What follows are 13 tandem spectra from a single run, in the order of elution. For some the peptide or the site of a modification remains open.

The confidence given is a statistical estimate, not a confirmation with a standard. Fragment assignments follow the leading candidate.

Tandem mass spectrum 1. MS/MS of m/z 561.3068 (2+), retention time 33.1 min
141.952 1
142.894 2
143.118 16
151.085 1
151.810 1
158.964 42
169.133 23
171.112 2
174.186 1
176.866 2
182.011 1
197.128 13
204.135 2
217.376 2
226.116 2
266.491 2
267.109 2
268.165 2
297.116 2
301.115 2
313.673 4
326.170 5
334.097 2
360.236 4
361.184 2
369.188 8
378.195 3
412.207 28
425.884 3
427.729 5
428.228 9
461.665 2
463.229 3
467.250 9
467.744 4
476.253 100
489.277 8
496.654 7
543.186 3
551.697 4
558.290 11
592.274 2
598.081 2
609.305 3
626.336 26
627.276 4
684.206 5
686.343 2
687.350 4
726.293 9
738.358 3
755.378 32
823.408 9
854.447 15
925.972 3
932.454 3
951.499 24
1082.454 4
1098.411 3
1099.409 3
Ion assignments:
  360.236 y3
  489.277 y4
  626.336 y5
  313.673 y5(2+)
  755.378 y6
  378.195 y6(2+)
  854.447 y7
  427.729 y7(2+)
  951.499 y8
  476.253 y8(2+)
  171.112 b2
  268.165 b3
  609.305 y5-17
  738.358 y6-17
  369.188 y6-18(2+)
  467.250 y8-18(2+)
  467.744 y8-17(2+)
  143.118 a2
  169.133 internal PV-28
  197.128 internal PV
  267.109 internal EH
  326.170 internal PVE
  463.229 internal PVEH
  592.274 internal PVEHE
Candidate: GLPVEHEGRK
P(correct): 90%
PTMs: none
Bonds covered: 6 of 9
Protein: McrD (methyl-coenzyme M reductase operon protein D) (mcrD, A0AAT8XUI9)

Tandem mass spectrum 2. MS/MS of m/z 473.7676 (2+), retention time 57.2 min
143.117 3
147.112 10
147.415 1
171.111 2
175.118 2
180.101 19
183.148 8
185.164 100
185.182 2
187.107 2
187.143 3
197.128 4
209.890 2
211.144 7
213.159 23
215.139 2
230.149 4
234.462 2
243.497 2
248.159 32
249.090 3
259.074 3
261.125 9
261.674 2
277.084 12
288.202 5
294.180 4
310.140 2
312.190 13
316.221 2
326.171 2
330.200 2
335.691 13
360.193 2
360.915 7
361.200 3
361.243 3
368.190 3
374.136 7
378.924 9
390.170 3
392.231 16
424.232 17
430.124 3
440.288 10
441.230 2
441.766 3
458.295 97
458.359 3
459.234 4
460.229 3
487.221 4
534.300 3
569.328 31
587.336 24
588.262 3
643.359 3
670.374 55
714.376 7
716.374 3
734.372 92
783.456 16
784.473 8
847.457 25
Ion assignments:
  147.112 y1
  248.159 y2
  361.243 y3
  458.295 y4
  587.336 y5
  734.372 y6
  847.457 y7
  424.232 y7(2+)
  213.159 b2
  360.193 b3
  230.149 y2-18
  440.288 y4-18
  569.328 y5-18
  670.374 y6-64
  783.456 y7-64
  392.231 y7-64(2+)
  185.164 a2
  441.766 parent-64(2+)
  183.148 internal PL-28
  187.143 internal LT-28
  197.128 internal LT-18
  211.144 internal PL
  215.139 internal LT
  249.090 internal M[Oxidation]E-28
  259.074 internal M[Oxidation]E-18
  261.125 internal LM[Oxidation]
  277.084 internal M[Oxidation]E
  294.180 internal PLT-18
  312.190 internal PLT
  374.136 internal M[Oxidation]EP
  390.170 internal LM[Oxidation]E
  441.230 internal EPLT
  487.221 internal LM[Oxidation]EP
Candidate: VLM[Oxidation]EPLTK
P(correct): 98%
PTMs: oxidation on M3
Bonds covered: 7 of 7

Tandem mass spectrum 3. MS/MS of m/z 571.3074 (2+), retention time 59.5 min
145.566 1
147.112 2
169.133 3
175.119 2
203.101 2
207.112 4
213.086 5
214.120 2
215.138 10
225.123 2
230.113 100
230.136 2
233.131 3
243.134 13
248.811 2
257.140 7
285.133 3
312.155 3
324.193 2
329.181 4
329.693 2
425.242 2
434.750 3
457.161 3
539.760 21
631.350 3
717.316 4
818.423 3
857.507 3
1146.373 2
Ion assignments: none made
Candidate: not identified

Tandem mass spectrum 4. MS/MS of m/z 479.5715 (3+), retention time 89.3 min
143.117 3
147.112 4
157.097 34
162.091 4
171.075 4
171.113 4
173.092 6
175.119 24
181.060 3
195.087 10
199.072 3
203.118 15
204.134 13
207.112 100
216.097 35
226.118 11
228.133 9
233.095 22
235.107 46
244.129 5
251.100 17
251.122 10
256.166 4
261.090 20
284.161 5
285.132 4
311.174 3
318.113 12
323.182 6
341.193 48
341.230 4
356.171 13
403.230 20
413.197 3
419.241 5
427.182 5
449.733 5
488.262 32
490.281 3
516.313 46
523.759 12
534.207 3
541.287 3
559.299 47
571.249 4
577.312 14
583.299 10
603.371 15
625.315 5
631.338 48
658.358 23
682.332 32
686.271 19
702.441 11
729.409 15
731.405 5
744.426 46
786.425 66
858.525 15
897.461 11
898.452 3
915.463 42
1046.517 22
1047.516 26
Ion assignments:
  147.112 y1
  204.134 y2
  341.193 y3
  488.262 y4
  729.409 y7
  786.425 y8
  915.463 y9
  1046.517 y10
  523.759 y10(2+)
  157.097 b2
  244.129 b3
  323.182 y3-18
  897.461 y9-18
  898.452 y9-17
  226.118 b3-18
  318.113 internal MEG
  1047.516 y10 13C
Candidate: GVSFMEGAIGFHGK
P(correct): 99%
PTMs: none
Bonds covered: 10 of 13
Protein: Transketolase, N-terminal section (MMINT_17780, U5Q217)

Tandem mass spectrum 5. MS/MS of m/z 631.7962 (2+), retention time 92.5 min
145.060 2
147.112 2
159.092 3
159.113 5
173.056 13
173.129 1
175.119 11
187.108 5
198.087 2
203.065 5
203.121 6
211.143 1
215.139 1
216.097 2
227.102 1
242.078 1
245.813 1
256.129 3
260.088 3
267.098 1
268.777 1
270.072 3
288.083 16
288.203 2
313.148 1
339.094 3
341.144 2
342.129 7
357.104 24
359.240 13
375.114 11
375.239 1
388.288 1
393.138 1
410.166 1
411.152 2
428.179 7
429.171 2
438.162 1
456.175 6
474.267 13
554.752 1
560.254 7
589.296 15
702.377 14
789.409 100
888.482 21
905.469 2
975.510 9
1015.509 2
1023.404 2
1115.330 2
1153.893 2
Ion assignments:
  175.119 y1
  288.203 y2
  359.240 y3
  474.267 y4
  589.296 y5
  702.377 y6
  789.409 y7
  888.482 y8
  975.510 y9
  173.056 b2
  288.083 b3
  375.114 b4
  270.072 b3-18
  357.104 b4-18
  456.175 b5-18
  145.060 a2
  260.088 a3
  159.113 internal SV-28
  187.108 internal SV
  203.065 internal DS
Candidate: DGDSVSIDDAIR
P(correct): 99%
PTMs: none
Bonds covered: 10 of 11

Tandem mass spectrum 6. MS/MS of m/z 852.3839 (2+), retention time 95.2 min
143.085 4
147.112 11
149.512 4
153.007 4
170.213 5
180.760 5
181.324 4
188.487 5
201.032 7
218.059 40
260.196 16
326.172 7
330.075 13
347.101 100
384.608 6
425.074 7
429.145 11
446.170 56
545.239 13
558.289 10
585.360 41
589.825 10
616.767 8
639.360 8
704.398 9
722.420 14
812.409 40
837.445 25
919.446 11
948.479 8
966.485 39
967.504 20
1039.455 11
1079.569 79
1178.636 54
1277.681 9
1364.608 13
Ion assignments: none made
Candidate: not identified

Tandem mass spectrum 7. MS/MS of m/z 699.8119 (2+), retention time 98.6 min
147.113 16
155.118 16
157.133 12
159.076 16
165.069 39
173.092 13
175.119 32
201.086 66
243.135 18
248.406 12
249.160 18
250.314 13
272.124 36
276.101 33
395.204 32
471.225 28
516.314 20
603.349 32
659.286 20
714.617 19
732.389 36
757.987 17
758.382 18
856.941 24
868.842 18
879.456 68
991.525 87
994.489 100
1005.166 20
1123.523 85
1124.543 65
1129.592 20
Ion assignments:
  175.119 y1
  516.314 y4
  603.349 y5
  732.389 y6
  879.456 y7
  994.489 y8
  1123.523 y9
  276.101 b2
Candidate: M[Oxidation]QEDFESVLER
P(correct): 98%
PTMs: oxidation on M1
Bonds covered: 7 of 10

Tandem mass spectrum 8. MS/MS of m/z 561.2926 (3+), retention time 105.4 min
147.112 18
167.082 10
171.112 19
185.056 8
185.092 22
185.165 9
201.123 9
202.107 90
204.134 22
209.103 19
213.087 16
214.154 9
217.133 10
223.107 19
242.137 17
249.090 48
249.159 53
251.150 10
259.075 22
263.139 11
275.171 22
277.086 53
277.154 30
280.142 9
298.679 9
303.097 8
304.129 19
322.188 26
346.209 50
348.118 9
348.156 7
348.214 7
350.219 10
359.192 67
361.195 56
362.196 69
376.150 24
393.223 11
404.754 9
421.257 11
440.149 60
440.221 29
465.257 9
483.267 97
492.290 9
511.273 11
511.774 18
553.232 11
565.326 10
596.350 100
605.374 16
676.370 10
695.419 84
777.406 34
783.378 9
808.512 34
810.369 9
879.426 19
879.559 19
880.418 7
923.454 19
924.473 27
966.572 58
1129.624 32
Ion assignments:
  147.112 y1
  204.134 y2
  275.171 y3
  346.209 y4
  483.267 y5
  242.137 y5(2+)
  596.350 y6
  298.679 y6(2+)
  695.419 y7
  348.214 y7(2+)
  808.512 y8
  404.754 y8(2+)
  966.572 y10
  1129.624 y11
  565.326 y11(2+)
  277.086 b2
  440.149 b3
  553.232 b4
  213.087 b2-64
  259.075 b2-18
  376.150 b3-64
  810.369 b7-64
  923.454 b8-64
  249.090 a2
  209.103 internal HA
  249.159 internal YI-28
  251.150 internal LH
  277.154 internal YI
  280.142 internal HAA
  322.188 internal LHA
  350.219 internal VLH
  393.223 internal LHAA
  421.257 internal VLHA
Candidate: M[Oxidation]EYIYSALVLHAAGK
P(correct): 99%
PTMs: oxidation on M1
Bonds covered: 12 of 14
Protein: Large ribosomal subunit protein P1 (rpl12p, R9T4G7)

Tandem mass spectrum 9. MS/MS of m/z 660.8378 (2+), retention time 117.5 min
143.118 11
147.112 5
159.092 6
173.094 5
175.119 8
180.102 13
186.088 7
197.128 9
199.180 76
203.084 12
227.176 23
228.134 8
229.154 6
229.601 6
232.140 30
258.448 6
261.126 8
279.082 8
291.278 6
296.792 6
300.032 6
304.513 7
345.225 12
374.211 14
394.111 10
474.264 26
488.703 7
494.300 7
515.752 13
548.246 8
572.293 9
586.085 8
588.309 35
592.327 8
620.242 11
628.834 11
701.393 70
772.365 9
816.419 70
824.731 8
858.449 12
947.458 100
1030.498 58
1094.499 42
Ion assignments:
  175.119 y1
  232.140 y2
  345.225 y3
  474.264 y4
  588.309 y5
  701.393 y6
  816.419 y7
  947.458 y8
  1094.499 y9
  227.176 b2
  374.211 b3
  1030.498 y9-64
  199.180 a2
  628.834 parent-64(2+)
  228.134 internal LN
  261.126 internal LM[Oxidation]
  279.082 internal M[Oxidation]M
  394.111 internal M[Oxidation]MD
Candidate: LLM[Oxidation]MDLNEIGR
P(correct): 99%
PTMs: oxidation on M3
Bonds covered: 9 of 10
Protein: A-type ATP synthase subunit C (atpC, R9T6Y3)

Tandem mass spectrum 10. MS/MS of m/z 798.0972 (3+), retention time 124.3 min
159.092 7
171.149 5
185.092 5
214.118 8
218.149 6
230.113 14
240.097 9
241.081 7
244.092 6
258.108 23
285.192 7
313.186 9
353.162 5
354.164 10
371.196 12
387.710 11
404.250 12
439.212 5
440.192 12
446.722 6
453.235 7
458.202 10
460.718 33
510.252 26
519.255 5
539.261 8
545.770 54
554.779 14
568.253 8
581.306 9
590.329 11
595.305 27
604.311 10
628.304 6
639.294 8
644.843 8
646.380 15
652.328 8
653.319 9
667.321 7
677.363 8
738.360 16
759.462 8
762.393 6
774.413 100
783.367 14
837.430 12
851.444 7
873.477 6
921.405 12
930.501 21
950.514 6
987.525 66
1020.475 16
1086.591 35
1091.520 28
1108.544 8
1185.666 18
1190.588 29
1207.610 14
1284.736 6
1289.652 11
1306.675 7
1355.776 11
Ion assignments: none made
Candidate: unidentified

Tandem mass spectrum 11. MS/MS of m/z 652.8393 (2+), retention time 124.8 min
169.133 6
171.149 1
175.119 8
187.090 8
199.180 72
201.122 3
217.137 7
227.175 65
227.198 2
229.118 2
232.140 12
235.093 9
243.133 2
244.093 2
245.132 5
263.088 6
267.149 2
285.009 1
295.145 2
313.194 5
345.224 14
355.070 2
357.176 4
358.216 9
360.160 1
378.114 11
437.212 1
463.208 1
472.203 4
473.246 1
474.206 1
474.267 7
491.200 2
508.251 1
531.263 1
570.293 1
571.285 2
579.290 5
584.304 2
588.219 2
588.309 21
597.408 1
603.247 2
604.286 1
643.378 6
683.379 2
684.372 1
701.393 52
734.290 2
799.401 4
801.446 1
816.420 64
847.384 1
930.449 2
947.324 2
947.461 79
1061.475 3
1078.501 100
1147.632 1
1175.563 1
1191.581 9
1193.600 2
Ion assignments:
  175.119 y1
  232.140 y2
  345.224 y3
  474.267 y4
  588.309 y5
  701.393 y6
  816.420 y7
  947.461 y8
  1078.501 y9
  1191.581 y10
  227.175 b2
  358.216 b3
  604.286 b5
  570.293 y5-18
  571.285 y5-17
  683.379 y6-18
  684.372 y6-17
  1061.475 y9-17
  199.180 a2
  201.122 internal DL-28
  217.137 internal LM-28
  229.118 internal DL
  235.093 internal MM-28
  243.133 internal EI
  244.093 internal NE
  245.132 internal LM
  263.088 internal MM
  357.176 internal LNE
  360.160 internal MDL
  378.114 internal MMD
  472.203 internal DLNE
  491.200 internal LMMD
Candidate: LLMMDLNEIGR
P(correct): 99%
PTMs: none
Bonds covered: 10 of 10
Protein: A-type ATP synthase subunit C (atpC, R9T6Y3)

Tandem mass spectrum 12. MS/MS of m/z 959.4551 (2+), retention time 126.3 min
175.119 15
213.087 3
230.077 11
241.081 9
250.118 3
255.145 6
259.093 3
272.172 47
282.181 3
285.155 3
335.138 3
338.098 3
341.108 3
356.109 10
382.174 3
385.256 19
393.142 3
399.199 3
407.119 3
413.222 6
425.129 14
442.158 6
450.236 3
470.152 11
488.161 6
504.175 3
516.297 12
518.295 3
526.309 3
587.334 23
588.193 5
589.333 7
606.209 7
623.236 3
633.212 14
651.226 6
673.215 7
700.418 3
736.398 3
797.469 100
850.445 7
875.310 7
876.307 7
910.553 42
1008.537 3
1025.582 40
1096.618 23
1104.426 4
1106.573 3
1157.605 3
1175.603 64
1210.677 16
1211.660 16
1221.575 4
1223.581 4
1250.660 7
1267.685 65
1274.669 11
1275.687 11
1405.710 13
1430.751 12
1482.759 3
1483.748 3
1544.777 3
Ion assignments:
  175.119 y1
  272.172 y2
  385.256 y3
  516.297 y4
  587.334 y5
  700.418 y6
  1430.751 y13
  1544.777 y14
  259.093 b2
  488.161 b4
  255.145 y2-17
  241.081 b2-18
  356.109 b3-18
  470.152 b4-18
  413.222 internal AMIP
Candidate: EEDNFGNADLP[Oxidation]IAMIPR
P(correct): 80%

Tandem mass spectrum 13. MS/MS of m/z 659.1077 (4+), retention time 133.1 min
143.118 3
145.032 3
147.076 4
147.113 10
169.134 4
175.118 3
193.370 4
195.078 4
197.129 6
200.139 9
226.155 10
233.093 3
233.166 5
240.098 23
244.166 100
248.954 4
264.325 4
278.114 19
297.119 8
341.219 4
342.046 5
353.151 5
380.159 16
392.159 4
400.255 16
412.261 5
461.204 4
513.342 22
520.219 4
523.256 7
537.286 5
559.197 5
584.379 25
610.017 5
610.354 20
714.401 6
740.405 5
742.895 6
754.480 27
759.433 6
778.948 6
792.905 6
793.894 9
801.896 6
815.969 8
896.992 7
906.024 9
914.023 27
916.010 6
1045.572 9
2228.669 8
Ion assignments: none made
Candidate: no peptide assigned

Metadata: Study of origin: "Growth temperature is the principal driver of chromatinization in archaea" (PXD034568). The study asks what drives the large variation in nucleoid-associated protein (NAP) abundance across archaea, combining phylogenomics with quantitative proteomics. This deposit holds whole-cell extract proteomes of Methanomassiliicoccus luminyensis, used to measure relative NAP investment as a fraction of total protein. Recorded for this sample: organism: Methanomassiliicoccus luminyensis; strain: DSM 25720; material: cells; extract: whole cell extract; time: 10 days growth. Protease used: trypsin. Run on Q Exactive, fragmented with HCD.